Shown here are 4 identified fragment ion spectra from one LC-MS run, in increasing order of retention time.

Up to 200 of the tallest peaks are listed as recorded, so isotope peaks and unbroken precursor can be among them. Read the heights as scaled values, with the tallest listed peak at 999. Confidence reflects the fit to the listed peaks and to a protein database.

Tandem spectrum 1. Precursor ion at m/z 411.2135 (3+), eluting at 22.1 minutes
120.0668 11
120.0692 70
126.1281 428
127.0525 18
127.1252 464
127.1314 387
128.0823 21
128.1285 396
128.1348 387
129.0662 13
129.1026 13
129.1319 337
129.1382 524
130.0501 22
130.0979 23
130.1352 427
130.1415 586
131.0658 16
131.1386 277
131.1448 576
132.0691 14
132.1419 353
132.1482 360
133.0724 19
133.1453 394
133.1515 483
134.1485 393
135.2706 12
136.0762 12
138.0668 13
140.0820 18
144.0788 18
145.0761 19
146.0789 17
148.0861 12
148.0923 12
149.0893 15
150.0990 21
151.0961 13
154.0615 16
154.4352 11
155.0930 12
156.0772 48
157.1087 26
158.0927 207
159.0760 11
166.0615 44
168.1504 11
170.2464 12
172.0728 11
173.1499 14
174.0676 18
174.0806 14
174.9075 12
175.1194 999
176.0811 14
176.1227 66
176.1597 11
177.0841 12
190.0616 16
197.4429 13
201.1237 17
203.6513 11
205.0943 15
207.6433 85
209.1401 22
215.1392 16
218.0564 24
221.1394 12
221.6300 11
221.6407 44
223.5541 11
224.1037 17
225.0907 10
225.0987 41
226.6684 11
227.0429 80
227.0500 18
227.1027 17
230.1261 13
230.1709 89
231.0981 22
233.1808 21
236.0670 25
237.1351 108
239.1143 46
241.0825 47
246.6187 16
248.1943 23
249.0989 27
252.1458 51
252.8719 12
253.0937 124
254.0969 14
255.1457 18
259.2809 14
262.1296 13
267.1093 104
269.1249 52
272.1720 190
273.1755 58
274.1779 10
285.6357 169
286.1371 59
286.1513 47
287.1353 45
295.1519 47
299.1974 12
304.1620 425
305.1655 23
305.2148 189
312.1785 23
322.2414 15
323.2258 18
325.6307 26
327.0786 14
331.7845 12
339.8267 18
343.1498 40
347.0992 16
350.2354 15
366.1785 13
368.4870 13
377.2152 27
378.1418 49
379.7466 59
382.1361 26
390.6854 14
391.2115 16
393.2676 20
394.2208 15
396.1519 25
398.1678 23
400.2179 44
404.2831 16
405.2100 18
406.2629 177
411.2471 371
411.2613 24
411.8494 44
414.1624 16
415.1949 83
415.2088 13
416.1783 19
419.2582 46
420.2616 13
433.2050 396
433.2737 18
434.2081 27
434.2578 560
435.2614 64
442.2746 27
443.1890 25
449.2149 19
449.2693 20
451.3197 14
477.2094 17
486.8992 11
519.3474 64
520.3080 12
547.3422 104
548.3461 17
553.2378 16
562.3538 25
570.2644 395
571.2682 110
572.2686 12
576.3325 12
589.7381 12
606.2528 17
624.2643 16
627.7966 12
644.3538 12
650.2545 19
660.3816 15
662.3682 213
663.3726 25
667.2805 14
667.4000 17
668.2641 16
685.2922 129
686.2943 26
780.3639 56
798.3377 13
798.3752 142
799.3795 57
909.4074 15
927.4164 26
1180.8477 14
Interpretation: (tmtpro)-ELDHEER 0.95
Calculated monoisotopic mass: 1230.6165 Da
Mass error: +1.7 ppm
Protein's organism: Rattus norvegicus
Marked peaks: y(1) (175.12), tag reporter (130.14), tag reporter (131.14), b(1) (434.26), tag reporter (129.14), tag reporter (133.15), tag reporter (127.13), tag reporter (126.13), tag reporter (130.14), y(2) (304.16), tag reporter (128.13), y(3) (433.21), y(4) (570.26), tag reporter (133.15), tag reporter (134.15), tag reporter (127.13), tag reporter (128.13), tag reporter (132.15), tag reporter (132.14), tag reporter (129.13), tag reporter (131.14), b(3) (662.37), y(1)-NH3 (158.09), intact tag (305.21), a(1) (406.26), y(4)++ (285.64), y(6) (798.38), y(5) (685.29), internal DH (253.09), y(4) 13C (571.27), b(2) (547.34), internal HE (267.11), y(3)-H2O (415.19), y(1) 13C (176.12), a(2) (519.35), b(1) 13C (435.26), y(4)++ 13C (286.14), y(6) 13C (799.38), y(6)-H2O (780.36), internal HEE-H2O (378.14), y(2)-H2O (286.15), internal HE-CO (239.11), y(2)-NH3 (287.14), b(4)++ (400.22), internal DH-CO (225.10), y(5)++ (343.15), internal HE-H2O (249.10), y(3) 13C (434.21), internal DHE (382.14), y(5) 13C (686.29), y(1)-H2O (157.11), internal HEE (396.15), b(3) 13C (663.37), y(2) 13C (305.17), y(3)-NH3 (416.18), p-H2O+++ (405.21), b(2) 13C (548.35), y(4)-NH3 (553.24), b(4)-H2O++ (391.21), y(5)-NH3 (668.26), y(6)-H2O++ (390.69), internal DH 13C (254.10), y(5)-H2O (667.28), internal LDH (366.18), y(4) 13C2 (572.27), b(3)-H2O (644.35)

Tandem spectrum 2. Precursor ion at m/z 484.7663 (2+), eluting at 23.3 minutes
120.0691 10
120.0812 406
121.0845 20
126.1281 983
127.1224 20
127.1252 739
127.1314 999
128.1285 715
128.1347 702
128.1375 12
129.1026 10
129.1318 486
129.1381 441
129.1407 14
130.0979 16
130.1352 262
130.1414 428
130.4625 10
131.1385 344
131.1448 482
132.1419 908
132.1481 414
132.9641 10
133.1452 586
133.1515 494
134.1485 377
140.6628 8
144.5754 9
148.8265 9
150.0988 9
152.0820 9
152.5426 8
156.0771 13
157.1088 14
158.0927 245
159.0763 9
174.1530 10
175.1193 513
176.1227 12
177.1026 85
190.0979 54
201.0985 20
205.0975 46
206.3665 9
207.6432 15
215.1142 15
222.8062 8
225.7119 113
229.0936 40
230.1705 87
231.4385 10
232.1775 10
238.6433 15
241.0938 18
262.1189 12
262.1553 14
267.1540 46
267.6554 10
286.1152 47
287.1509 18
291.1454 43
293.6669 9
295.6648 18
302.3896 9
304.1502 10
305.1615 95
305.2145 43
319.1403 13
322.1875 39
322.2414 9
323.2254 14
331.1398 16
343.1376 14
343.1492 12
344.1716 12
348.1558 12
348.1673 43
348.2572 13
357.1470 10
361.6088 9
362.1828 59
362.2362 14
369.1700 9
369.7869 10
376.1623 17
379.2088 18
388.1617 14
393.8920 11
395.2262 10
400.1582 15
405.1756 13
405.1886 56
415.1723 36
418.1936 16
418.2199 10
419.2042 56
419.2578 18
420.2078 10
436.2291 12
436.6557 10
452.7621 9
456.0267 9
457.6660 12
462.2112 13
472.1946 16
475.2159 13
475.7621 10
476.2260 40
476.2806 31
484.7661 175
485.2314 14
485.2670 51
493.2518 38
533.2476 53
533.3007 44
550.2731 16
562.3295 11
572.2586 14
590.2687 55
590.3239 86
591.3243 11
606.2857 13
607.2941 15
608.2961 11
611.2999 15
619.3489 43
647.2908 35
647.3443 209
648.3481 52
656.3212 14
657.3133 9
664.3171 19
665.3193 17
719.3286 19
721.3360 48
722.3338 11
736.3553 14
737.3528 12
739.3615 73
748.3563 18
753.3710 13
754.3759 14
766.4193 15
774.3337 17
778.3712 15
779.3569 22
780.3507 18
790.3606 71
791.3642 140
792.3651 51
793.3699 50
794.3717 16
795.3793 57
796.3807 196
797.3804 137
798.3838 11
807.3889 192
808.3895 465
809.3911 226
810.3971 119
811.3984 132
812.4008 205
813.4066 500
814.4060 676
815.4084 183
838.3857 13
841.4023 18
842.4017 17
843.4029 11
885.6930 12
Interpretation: (tmtpro)-GGGGGGFR 0.95
Calculated monoisotopic mass: 967.5160 Da
Mass error: +2.1 ppm
Marked peaks: tag reporter (127.13), tag reporter (126.13), tag reporter (132.14), tag reporter (127.13), tag reporter (128.13), tag reporter (128.13), tag reporter (133.15), y(1) (175.12), tag reporter (133.15), tag reporter (129.13), tag reporter (131.14), tag reporter (129.14), tag reporter (130.14), tag reporter (132.15), imm. F (120.08), tag reporter (134.15), tag reporter (131.14), tag reporter (130.14), y(1)-NH3 (158.09), b(6) (647.34), p++ (484.77), y(2)-NH3 (305.16), b(5) (590.32), y(3)-NH3 (362.18), y(4)-NH3 (419.20), y(7)-NH3 (590.27), y(6)-NH3 (533.25), b(6) 13C (648.35), p++ 13C (485.27), b(4) (533.30), a(6) (619.35), intact tag (305.21), internal GGGG (229.09), y(5)-NH3 (476.23), y(2) (322.19), y(5) (493.25), b(3) (476.28), tag reporter (127.12), imm. F 13C (121.08), y(3) (379.21), b(2) (419.26), y(6) (550.27), y(7) (607.29), y(1)-H2O (157.11), tag reporter (129.14), b(1) (362.24), internal GGGF (319.14), internal GGF (262.12), y(1) 13C (176.12), y(4) (436.23), tag reporter (128.14), b(5) 13C (591.32), y(7) 13C (608.30), a(5) (562.33), y(4)-NH3 13C (420.21), y(7)++ (304.15), p-H2O++ (475.76), y(4)-H2O (418.22)

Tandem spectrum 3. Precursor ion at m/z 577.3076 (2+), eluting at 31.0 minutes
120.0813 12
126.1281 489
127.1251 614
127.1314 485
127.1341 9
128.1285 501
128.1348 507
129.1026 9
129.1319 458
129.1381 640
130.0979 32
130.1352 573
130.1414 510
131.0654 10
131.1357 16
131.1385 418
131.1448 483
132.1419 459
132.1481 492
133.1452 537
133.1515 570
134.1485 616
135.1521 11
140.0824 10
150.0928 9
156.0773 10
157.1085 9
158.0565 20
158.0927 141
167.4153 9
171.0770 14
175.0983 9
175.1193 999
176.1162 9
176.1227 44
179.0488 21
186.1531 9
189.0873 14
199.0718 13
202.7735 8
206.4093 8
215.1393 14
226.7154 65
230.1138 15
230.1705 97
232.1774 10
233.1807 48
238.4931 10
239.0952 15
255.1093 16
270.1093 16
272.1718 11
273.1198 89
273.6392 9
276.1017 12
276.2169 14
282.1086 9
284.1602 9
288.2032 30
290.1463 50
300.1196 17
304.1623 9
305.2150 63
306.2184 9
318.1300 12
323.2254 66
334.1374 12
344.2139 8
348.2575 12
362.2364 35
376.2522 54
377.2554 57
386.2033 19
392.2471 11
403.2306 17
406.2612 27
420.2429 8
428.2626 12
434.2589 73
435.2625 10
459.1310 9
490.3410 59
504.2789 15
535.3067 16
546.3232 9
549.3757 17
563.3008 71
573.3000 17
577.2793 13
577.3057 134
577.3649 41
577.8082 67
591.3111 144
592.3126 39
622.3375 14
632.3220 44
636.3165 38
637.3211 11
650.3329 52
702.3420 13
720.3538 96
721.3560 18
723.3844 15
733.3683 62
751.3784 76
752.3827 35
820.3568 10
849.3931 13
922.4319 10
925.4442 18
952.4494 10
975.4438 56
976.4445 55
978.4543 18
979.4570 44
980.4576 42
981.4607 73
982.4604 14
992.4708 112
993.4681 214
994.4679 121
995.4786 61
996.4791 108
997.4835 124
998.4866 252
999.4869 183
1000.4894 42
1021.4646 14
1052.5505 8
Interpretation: (tmtpro)-EESTLDR 0.95
Calculated monoisotopic mass: 1152.5947 Da
Mass error: +5.1 ppm
Protein's organism: Rattus norvegicus
Marked peaks: y(1) (175.12), tag reporter (129.14), tag reporter (134.15), tag reporter (127.13), tag reporter (130.14), tag reporter (133.15), tag reporter (133.15), tag reporter (130.14), tag reporter (128.13), tag reporter (128.13), tag reporter (132.15), tag reporter (126.13), tag reporter (127.13), tag reporter (131.14), tag reporter (132.14), tag reporter (129.13), tag reporter (131.14), y(5) (591.31), y(1)-NH3 (158.09), p++ (577.31), y(6) (720.35), y(2)-NH3 (273.12), b(4) (751.38), b(1) (434.26), b(2) (563.30), p++ 13C (577.81), intact tag (305.22), b(4)-H2O (733.37), b(3) (650.33), y(2) (290.15), y(1) 13C (176.12), b(3)-H2O (632.32), y(5) 13C (592.31), b(4) 13C (752.38), a(1) (406.26), y(3)-NH3 (386.20), y(6) 13C (721.36), y(5)-H2O (573.30), internal EST-H2O (300.12), y(3) (403.23), a(2) (535.31), tag reporter (131.14), y(4) (504.28), a(4) (723.38), internal ST (189.09), internal TL (215.14), internal ST-H2O (171.08), a(3) (622.34), y(6)-H2O (702.34), internal EST (318.13), tag reporter (135.15), b(1) 13C (435.26), tag reporter (127.13), intact tag 13C (306.22), y(1)-H2O (157.11)

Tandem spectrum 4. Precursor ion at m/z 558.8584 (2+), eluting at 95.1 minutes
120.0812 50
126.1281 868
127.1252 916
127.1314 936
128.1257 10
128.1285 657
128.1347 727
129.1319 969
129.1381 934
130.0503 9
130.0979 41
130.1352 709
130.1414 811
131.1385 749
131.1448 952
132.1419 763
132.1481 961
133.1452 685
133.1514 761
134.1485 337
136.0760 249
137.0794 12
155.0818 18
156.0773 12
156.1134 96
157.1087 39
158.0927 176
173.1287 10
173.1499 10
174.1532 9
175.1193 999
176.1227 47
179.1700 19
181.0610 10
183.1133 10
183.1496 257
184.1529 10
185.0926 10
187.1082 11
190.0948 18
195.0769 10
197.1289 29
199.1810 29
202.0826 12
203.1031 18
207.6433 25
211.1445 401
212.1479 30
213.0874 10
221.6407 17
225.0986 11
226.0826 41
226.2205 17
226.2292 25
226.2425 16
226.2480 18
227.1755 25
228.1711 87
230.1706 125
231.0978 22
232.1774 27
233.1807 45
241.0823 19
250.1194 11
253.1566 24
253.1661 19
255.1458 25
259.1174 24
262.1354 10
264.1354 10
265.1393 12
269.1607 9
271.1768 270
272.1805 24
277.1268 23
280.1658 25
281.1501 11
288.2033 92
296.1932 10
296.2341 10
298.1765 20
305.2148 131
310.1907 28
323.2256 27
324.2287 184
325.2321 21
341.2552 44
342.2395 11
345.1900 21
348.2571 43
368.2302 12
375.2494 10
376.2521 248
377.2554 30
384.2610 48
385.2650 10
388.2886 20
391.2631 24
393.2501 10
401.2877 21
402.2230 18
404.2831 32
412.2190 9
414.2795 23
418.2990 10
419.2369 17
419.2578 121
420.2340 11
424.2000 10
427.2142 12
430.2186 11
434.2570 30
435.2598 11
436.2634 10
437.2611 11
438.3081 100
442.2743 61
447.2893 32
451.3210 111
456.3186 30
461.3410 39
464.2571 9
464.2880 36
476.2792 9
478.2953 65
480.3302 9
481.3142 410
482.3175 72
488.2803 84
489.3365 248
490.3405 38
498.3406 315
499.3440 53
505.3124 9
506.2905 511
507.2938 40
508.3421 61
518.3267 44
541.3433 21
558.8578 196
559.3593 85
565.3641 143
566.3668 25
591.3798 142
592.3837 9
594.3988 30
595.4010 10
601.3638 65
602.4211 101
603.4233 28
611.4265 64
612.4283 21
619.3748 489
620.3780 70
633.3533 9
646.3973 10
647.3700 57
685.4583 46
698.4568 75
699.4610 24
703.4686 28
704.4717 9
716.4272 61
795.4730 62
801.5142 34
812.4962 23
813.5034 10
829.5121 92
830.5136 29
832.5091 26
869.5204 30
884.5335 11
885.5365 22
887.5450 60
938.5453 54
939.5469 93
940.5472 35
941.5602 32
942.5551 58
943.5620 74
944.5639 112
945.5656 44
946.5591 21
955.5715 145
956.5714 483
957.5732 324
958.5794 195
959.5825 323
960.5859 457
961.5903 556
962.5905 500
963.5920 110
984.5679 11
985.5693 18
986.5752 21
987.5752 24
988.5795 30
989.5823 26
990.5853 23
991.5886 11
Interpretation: (tmtpro)-GGSLPLLR 0.90
Calculated monoisotopic mass: 1115.6987 Da
Mass error: +3.1 ppm
Protein's organism: Rattus norvegicus
Marked peaks: y(1) (175.12), tag reporter (129.13), tag reporter (132.15), tag reporter (131.14), tag reporter (127.13), tag reporter (129.14), tag reporter (127.13), tag reporter (126.13), tag reporter (130.14), tag reporter (132.14), tag reporter (133.15), tag reporter (131.14), tag reporter (128.13), tag reporter (130.14), tag reporter (133.15), tag reporter (128.13), b(3) (506.29), b(4) (619.37), y(4)-NH3 (481.31), tag reporter (134.15), y(4) (498.34), y(2)-NH3 (271.18), p++ (558.86), internal LPL (324.23), y(1)-NH3 (158.09), a(4) (591.38), intact tag (305.21), b(2) (419.26), y(2) (288.20), b(6) (829.51), p++ 13C (559.36), b(3)-H2O (488.28), y(6) (698.46), y(4)-NH3 13C (482.32), b(4) 13C (620.38), b(4)-H2O (601.36), a(3) (478.30), y(5) (611.43), b(5) (716.43), y(4) 13C (499.34), y(3)-NH3 (384.26), y(1) 13C (176.12), b(3) 13C (507.29), y(1)-H2O (157.11), a(6) (801.51), y(5)-NH3 (594.40), b(6) 13C (830.51), internal SLP-H2O (280.17), a(2) (391.26), y(6) 13C (699.46), y(2)-NH3 13C (272.18), y(3) (401.29), y(5) 13C (612.43), internal LPL 13C (325.23), internal SLP (298.18), tag reporter (128.13), y(5)-NH3 13C (595.40), y(3)-NH3 13C (385.27), a(4) 13C (592.38), y(4)-H2O (480.33)

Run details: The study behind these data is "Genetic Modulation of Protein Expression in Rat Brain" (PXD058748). Sample organism: Rattus norvegicus. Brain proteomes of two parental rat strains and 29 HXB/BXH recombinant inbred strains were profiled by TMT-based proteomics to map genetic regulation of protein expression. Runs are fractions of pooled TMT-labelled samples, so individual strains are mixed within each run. The sample: material: whole brain. Proteolysis was carried out with trypsin. Note that the data were acquired on Orbitrap Fusion with HCD fragmentation.